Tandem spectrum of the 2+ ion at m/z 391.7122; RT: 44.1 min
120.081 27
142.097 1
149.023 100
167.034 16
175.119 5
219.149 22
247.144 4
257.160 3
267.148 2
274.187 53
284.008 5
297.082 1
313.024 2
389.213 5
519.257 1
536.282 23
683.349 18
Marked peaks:
mz,ion
120.081,imm(F)
175.119,y1
219.149,a2
247.144,b2
257.160,y2-NH3
274.187,y2
389.213,y3
519.257,y4-NH3
536.282,y4
683.349,y5
Interpretation: VFFDVR
Assignment confidence: 99%
Molecular formula: C38H55N9O9
Precursor error: -3.1 ppm
Backbone bonds with an ion: 5 of 5
Protein match: Peptidyl-prolyl cis-trans isomerase C (PPIC, P45877)
Position in protein: 40-45
Organism: Homo sapiens
Neutral mass: 781.410 Da
Order taken from the database: none

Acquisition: Derived from Homo sapiens. Digestion: trypsin. Fragmentation used: HCD.